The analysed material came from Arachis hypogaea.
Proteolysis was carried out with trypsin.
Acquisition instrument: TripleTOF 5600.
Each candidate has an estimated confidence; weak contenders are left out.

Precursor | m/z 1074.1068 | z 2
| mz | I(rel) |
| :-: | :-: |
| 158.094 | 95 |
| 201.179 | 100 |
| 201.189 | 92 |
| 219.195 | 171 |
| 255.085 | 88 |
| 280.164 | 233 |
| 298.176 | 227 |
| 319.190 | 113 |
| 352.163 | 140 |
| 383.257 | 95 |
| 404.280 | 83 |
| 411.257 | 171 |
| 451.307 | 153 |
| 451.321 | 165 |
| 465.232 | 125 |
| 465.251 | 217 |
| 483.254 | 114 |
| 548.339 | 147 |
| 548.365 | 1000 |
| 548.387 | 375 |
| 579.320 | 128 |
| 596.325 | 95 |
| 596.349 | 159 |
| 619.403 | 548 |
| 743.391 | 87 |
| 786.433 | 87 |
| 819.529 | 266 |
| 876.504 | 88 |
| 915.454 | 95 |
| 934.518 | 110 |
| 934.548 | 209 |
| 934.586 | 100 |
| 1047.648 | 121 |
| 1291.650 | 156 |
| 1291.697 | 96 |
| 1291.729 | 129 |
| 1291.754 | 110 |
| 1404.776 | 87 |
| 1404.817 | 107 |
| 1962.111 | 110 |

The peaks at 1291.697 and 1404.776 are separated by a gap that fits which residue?
Between the peaks lies a gap of 113.079, matching leucine or isoleucine (L/I), for which the residue mass is 113.084.

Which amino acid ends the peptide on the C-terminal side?
It is lysine (K).

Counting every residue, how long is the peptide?
Its length is 17 residues.

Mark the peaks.
451.321 -> y1 | 548.365 -> y2 | 619.403 -> y3 | 819.529 -> y5 | 934.548 -> y6 | 1047.648 -> y7 | 1291.697 -> y9 | 1404.776 -> y10 | 1962.111 -> y15 | 483.254 -> b5 | 596.349 -> b6 | 352.163 -> b4-H2O | 465.251 -> b5-H2O | 579.320 -> b6-NH3 | 158.094 -> a2 | 280.164 -> int PSI-H2O | 298.176 -> int PSI | 411.257 -> int PSII

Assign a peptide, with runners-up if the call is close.
NAPSIIFIDEIDSIAPK(itraq8), probability 0.99

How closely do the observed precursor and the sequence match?
The calculated value is m/z 1074.0987, and the resulting error is +7.5 ppm.